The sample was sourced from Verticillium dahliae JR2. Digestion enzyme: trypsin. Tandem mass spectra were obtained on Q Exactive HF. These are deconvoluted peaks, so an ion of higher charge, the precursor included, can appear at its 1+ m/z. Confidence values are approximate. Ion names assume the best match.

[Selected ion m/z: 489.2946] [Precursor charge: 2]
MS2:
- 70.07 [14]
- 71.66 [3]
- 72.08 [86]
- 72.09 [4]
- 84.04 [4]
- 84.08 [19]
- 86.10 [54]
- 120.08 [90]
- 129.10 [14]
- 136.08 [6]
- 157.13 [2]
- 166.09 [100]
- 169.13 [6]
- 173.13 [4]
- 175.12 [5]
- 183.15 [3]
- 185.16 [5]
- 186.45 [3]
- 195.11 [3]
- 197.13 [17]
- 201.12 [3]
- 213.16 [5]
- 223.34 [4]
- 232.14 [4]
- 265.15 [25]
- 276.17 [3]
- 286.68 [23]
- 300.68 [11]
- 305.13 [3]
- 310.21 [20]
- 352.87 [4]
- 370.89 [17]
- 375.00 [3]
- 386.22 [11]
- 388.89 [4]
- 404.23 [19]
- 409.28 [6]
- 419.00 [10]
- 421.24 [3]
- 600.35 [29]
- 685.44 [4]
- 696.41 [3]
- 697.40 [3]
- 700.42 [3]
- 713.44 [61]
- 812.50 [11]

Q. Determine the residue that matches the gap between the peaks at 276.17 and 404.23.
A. Gap of 128.06 observed, consistent with residue mass 128.06 for glutamine (Q).

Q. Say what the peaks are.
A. 70.07 -> Imm-P, 72.08 -> Imm-V, 84.04 -> Imm-Q-NH3, 84.08 -> Imm-K-NH3, 86.10 -> Imm-L/I, 120.08 -> Imm-F, 166.09 -> y1, 169.13 -> internal PV-CO, 185.16 -> internal VI-CO, 197.13 -> internal PV, 213.16 -> internal VI, 265.15 -> y2, 276.17 -> b2, 300.68 -> b5^2, 310.21 -> internal PVI, 386.22 -> b3-H2O, 404.23 -> b3, 409.28 -> internal PVIV, 600.35 -> b5, 685.44 -> a6, 696.41 -> b6-NH3, 713.44 -> b6, 812.50 -> b7

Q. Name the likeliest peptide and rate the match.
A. KFQPVIVF - very likely